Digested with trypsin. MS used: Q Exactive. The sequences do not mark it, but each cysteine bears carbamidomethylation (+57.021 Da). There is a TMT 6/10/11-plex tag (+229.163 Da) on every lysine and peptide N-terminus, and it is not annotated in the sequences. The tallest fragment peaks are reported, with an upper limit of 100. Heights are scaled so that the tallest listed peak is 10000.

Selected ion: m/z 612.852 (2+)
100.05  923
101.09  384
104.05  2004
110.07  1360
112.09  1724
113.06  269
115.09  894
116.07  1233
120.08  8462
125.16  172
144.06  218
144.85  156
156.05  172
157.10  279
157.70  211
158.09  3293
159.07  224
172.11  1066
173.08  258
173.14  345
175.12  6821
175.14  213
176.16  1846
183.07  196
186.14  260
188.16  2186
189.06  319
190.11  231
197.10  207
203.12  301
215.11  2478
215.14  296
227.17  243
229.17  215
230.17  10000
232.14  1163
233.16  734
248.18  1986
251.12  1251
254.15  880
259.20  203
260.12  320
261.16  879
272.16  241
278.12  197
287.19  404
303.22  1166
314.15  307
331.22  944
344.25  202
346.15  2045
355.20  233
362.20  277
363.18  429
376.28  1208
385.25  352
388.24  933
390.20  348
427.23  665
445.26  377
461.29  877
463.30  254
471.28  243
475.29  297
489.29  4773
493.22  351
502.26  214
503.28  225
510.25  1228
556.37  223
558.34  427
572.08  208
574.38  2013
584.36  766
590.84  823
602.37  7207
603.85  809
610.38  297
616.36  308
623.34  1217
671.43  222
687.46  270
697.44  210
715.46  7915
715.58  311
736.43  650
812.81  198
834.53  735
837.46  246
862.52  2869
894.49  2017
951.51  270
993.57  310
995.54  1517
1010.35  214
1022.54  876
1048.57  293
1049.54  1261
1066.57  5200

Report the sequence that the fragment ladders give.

With a charge of 2+, the precursor at m/z 612.852 amounts to 1223.689 Da as a neutral molecule.

Starting from water plus a proton (19.018), the y series reads from the C-terminus:
y1 175.12: +156.10 = R
y2 232.14: +57.02 = G
y3 363.18: +131.04 = M
y4 510.25: +147.07 = F
y5 623.34: +113.09 = L/I
y6 736.43: +113.09 = L/I
y7 837.46: +101.03 = T
y8 894.49: +57.03 = G
Between the last y ion and the whole peptide (MH+): 330.21 = T with the terminal +229.16

For the b series, read from the N-terminus and start from a proton (1.007):
b1 331.22: +330.21 = T with the terminal +229.16
b2 388.24: +57.02 = G
b3 489.29: +101.05 = T
b4 602.37: +113.08 = L/I
b5 715.46: +113.09 = L/I
b6 862.52: +147.06 = F
b7 993.57: +131.05 = M
Gap between the last b ion and the whole peptide (MH+, less water): 213.12 = maybe G + R, or N + V; order not shown

The matched sequence, TGTILFMGR, has a theoretical mass of 1223.690 Da. These steps cannot tell L from I.

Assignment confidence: almost certain
Marked peaks: 230.17 [intact tag] | 120.08 [immonium F] | 715.46 [b5] | 602.37 [b4] | 175.12 [y1] | 489.29 [b3] | 158.09 [y1-17] | 862.52 [b6] | 215.11 [y2-17] | 346.15 [y3-17] | 894.49 [y8] | 574.38 [a4] | 104.05 [immonium M] | 112.09 [immonium R-17] | 510.25 [y4] | 623.34 [y5] | 303.22 [a1] | 232.14 [y2] | 331.22 [b1] | 388.24 [b2] | 254.15 [int(GTI-18)] | 261.16 [int(LF)] | 461.29 [a3] | 603.85 [prec-18(2+)] | 584.36 [b4-18] | 834.53 [a6] | 233.16 [int(LF-28)] | 736.43 [y6] | 363.18 [y3] | 385.25 [int(GTIL)] | 493.22 [y4-17] | 993.57 [b7] | 475.29 [int(TILF)] | 687.46 [a5] | 837.46 [y7] | 471.28 [b3-18] | 227.17 [int(IL)] | 272.16 [int(GTI)] | 697.44 [b5-18]